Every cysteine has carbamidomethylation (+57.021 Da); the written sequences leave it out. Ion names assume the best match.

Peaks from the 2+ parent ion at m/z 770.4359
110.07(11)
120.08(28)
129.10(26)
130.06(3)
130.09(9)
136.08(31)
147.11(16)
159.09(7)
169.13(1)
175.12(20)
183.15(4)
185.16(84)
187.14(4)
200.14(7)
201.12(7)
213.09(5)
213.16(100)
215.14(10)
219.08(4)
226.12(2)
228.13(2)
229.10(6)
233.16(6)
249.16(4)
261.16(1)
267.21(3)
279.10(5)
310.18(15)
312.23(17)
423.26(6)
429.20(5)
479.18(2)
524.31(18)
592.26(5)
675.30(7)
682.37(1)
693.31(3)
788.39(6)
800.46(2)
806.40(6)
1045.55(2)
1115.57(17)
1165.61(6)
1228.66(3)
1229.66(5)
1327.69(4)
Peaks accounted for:
129.10	y1-H2O
130.09	y1-NH3
136.08	imm. Y
147.11	y1
185.16	a2
187.14	int(IT-CO)
213.16	b2
215.14	int(IT)
279.10	int(DY)
310.18	y2
312.23	b3
423.26	y3
429.20	int(IAED)
479.18	int(AEDY)
524.31	y4
800.46	y6
1115.57	y9
1228.66	y10
1229.66	y10 13C
1327.69	y11
Possible sequences:
#1 VLVIAEDYITLYK [99%]
Modifications: none
Precursor error: -1.5 ppm
Backbone bonds with an ion: 8 of 12
Neutral mass: 1538.857 Da
Stretches of unproven order: V1-L2, A5-D7, Y8-I9

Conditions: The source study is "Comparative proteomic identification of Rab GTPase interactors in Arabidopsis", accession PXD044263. The sample comes from Arabidopsis thaliana. The sample: strain: Col-0; material: roots; treatment: naphthyl acetic acid; dose: 5 µM; time: 3 days after treatment (17 days growth); medium: 0.3x Murashige and Skoog, 1% sucrose, liquid; extract: anti-GFP co-immunoprecipitation of crosslinked microsomes. Peptides were produced with trypsin as the protease. The instrument used was Q Exactive.